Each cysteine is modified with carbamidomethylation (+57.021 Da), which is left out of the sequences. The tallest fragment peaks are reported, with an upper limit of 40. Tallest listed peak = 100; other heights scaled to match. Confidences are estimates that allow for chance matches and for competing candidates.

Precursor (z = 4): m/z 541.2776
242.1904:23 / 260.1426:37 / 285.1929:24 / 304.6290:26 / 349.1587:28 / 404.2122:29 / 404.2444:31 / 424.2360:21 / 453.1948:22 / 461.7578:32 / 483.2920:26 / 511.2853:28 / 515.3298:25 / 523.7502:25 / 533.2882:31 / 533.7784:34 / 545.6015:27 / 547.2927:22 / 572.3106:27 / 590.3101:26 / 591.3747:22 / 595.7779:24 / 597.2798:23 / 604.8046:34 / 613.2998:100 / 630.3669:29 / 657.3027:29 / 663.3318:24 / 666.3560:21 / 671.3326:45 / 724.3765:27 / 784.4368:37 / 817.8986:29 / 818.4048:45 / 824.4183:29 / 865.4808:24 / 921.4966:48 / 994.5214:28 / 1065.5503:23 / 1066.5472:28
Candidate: (carb)-LKPEPDTLCAEFKADEKK (moderate, 75%); or LK(carb)PEPDTLCAEFKADEKK (very low, 10%)
The fragments leave the site open.
Measured neutral mass: 2161.081 Da
Peak identities under the best match: 260.1426 y4++, 285.1929 b2, 404.2444 y3, 424.2360 y7-H2O++, 483.2920 a4, 511.2853 b4, 533.2882 y9++, 572.3106 y5-H2O, 590.3101 y5, 613.2998 y10++, 817.8986 y14-NH3++, 818.4048 y14-NH3++ 13C, 824.4183 b7, 865.4808 y7, 994.5214 y8, 1065.5503 y9, 1066.5472 y9 13C

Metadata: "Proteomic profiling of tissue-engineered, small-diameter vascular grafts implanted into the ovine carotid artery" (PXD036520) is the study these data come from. The sample was taken from Ovis aries. Proteomic profiling of biodegradable small-diameter tissue-engineered vascular grafts explanted from the sheep carotid artery after long-term implantation, to find molecular signatures of graft remodelling or failure. Grafts are compared with intact contralateral carotid arteries from the same animals. Protease: trypsin. Instrument: timsTOF Pro.